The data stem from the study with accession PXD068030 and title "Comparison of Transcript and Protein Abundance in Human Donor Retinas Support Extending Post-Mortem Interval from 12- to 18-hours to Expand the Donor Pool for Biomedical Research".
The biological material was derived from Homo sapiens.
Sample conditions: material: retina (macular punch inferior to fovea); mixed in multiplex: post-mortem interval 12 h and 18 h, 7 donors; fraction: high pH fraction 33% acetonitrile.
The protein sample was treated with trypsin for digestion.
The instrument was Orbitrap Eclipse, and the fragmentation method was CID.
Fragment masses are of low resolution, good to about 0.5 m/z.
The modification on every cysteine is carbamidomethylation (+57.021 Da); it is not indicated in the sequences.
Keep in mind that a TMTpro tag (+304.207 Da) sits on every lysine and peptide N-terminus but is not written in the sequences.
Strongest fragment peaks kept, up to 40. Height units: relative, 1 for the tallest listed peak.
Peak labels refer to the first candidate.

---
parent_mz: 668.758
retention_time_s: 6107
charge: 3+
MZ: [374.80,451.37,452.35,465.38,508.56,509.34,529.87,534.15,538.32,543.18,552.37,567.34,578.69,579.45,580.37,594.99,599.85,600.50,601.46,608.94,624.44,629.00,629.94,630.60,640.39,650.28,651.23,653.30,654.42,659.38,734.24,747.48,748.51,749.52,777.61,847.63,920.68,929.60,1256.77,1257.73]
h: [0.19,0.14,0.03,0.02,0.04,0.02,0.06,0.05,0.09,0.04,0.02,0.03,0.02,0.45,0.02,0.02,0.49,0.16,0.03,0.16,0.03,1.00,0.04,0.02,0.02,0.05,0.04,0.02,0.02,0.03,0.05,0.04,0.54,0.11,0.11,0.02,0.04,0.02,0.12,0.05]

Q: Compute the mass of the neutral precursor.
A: 2003.252 Da [(m/z − 1.00728) × 3].

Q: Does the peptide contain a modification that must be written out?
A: The answer is no.

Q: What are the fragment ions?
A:
629.00	b9^2
748.51	y4
579.45	b8^2
374.80	y4^2
451.37	y1
1256.77	b9
777.61	b12^2
749.52	y4 iso1
538.32	y2
1257.73	b9 iso1
734.24	b11^2
452.35	y1 iso1
847.63	y5
929.60	b6

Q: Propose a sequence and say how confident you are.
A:
#1 LGLDILEVVPISK (confidence 99%)

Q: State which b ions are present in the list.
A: b6, b8, b9, b11 and b12.